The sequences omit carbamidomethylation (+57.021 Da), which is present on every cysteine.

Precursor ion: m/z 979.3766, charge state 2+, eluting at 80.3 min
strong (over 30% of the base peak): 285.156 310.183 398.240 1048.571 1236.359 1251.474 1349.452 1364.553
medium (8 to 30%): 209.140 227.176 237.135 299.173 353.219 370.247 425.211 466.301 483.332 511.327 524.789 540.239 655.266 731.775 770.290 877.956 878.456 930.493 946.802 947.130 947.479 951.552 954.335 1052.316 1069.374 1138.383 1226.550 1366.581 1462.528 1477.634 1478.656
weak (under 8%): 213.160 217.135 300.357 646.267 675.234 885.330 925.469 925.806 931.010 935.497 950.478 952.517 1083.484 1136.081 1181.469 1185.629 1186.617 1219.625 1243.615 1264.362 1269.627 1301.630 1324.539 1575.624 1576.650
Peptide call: GQVIIIS[+79.9663]DS[+79.9663]DDDDDER[+6.0201], confident, 99%
Molecular formula: C65[13C]6H116N20O40P2; Theoretical neutral mass: 1956.7334 Da; Mass error: +2.7 ppm; Neutral mass: 1956.739 Da
Peak labels:
285.156	b3
398.240	b4
310.183	y2
1349.452	y11-H3PO4
1236.359	y10-H3PO4
1462.528	y12-H3PO4
1069.374	y9-H3PO4
511.327	b5
370.247	a4
770.290	y6
954.335	y8-H3PO4
731.775	y12-H3PO4^2
1052.316	y8
655.266	y5
483.332	a5
540.239	y4
425.211	y3
885.330	y7
675.234	y11-H3PO4^2
1575.624	y13-H3PO4

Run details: Sample organism: Homo sapiens. Sample details: strain: Jurkat (CD22BBz CAR clone) co-incubated with NALM6; material: cells; time: 15 min co-incubation; extract: phosphopeptides (TiO2 and Fe-NTA enrichment); fraction: high pH fraction 11. enzyme=trypsin. The peptide ions were fragmented by HCD; the mass spectrometer was Q Exactive HF-X.